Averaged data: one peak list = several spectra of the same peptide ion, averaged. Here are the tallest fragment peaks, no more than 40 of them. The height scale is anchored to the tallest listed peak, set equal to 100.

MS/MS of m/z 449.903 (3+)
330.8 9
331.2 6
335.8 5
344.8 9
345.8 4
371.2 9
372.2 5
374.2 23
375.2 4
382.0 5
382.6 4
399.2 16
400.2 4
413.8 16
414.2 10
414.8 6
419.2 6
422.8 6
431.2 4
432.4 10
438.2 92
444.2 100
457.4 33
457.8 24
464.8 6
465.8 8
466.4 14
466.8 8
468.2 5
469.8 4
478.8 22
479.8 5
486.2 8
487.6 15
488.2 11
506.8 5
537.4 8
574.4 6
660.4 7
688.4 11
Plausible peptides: {"EGMVSGVNTVVQK": "90%"}
Modifications: none
Elemental formula: C56H98N16O20S
Calculated mass: 1346.6864 Da
Matched intensity: 69%
Cleavages seen: 6 of 12
Order taken from the database: E1-V4, G6-V7, V11-K13
Fragment ions: {"b7^2": 330.8, "y6^2": 344.8, "y3": 374.2, "y3+i": 375.2, "b4-18": 399.2, "b4-18+i": 400.2, "y8^2": 422.8, "b9^2": 438.2, "precursor-18^3": 444.2, "y9-18^2": 457.4, "y9^2": 466.4, "b10-18^2": 478.8, "b5-18": 486.2, "b10^2": 487.6, "y5": 574.4, "b7": 660.4, "y6": 688.4}

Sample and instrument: Sample from Danio rerio. The data were collected using CID fragmentation. MS2 resolution: low (0.5 m/z tolerance).